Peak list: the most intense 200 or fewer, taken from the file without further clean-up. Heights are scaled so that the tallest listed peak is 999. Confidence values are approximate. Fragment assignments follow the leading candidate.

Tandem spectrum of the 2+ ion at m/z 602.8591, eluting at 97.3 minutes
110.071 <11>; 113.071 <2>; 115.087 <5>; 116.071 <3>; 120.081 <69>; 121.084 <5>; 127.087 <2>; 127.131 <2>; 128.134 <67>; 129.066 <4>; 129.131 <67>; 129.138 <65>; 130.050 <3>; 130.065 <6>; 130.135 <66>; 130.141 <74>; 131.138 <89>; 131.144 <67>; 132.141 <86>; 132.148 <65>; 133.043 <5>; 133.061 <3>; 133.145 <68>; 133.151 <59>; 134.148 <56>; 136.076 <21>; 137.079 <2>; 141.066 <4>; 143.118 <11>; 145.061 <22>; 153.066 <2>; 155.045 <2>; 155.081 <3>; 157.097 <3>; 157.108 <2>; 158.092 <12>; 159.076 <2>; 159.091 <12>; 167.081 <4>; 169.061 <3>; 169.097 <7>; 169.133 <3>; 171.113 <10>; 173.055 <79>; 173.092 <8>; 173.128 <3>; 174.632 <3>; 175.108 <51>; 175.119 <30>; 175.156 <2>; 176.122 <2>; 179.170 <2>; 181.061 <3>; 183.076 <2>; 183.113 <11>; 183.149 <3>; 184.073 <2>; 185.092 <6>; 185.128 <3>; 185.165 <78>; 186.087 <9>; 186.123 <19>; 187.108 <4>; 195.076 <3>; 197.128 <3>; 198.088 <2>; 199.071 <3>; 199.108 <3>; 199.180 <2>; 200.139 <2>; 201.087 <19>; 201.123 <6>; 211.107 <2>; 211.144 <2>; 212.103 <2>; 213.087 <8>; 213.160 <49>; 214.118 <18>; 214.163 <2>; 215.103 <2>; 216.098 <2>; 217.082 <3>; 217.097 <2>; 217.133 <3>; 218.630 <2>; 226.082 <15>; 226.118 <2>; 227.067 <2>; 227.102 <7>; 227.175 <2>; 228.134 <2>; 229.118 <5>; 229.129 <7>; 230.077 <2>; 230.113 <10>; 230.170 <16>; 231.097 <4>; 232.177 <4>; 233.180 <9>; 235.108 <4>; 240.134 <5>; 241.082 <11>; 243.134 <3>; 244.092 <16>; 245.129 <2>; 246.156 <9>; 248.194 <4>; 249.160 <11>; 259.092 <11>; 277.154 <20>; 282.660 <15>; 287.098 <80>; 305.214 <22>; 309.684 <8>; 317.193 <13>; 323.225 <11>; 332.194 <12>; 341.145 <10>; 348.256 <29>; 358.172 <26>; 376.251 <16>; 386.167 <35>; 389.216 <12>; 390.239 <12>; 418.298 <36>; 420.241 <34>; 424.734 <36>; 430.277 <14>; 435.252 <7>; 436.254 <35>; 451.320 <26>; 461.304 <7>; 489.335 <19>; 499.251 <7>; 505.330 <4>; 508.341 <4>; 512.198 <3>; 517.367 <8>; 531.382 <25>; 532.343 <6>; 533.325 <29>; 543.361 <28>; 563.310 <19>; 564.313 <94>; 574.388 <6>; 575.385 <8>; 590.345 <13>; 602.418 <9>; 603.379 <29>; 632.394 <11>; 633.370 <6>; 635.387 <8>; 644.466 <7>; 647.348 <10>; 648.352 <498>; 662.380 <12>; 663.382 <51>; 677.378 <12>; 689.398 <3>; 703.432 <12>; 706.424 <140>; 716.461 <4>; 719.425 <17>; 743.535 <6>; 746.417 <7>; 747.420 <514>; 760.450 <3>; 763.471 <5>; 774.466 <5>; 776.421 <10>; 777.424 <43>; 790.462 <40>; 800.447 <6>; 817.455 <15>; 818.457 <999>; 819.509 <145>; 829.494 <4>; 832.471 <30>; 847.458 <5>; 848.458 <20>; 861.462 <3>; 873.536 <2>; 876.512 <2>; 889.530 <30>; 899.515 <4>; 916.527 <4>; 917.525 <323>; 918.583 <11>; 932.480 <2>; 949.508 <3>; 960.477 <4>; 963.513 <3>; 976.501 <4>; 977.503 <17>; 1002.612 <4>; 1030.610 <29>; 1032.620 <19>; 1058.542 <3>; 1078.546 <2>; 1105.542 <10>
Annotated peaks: 127.13 is reporter, 128.13 is reporter, 129.13 is reporter, 129.14 is reporter, 130.14 is reporter, 130.14 is reporter, 131.14 is reporter, 131.14 is reporter, 132.14 is reporter, 132.15 is reporter, 133.15 is reporter, 133.15 is reporter, 134.15 is reporter, 143.12 is VA-CO internal, 157.10 is y2-H2O, 171.11 is VA internal, 175.11 is y2, 185.17 is VL-CO internal, 187.11 is DV-CO internal, 201.12 is LD-CO internal, 213.16 is VL internal, 214.16 is VL internal+i, 215.10 is DV internal, 229.12 is LD internal, 305.21 is tag ion, 420.24 is b1, 505.33 is a2, 533.33 is b2, 648.35 is b3, 719.43 is a4, 747.42 is b4, 790.46 is a5, 800.45 is b5-H2O, 818.46 is b5, 889.53 is a6, 899.52 is b6-H2O, 917.53 is b6, 1002.61 is a7, 1030.61 is b7
Interpretation: (+304.21)-DLDVAVLVG (0.99)
Modifications: a TMTpro tag on the N-terminus
Calculated monoisotopic mass: 1203.7035 Da
Explained intensity: 64%
Cleavages seen: 7 of 8
Protein: Malate dehydrogenase, cytoplasmic (Mdh1, O88989)
Position in protein: 80-88
Taxon: Rattus norvegicus
Neutral mass: 1203.704 Da
Residues the ladder does not order: V8-G9

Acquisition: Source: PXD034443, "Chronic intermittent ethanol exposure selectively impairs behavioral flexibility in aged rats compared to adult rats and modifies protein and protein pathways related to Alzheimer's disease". Sample from Rattus norvegicus. Recorded for this sample: material: hippocampus; time: aged (70 weeks old at start); tmt mix: ethanol gavage and water gavage rats; fraction: 21. The proteins were cleaved with trypsin. MS/MS acquired on Q Exactive HF.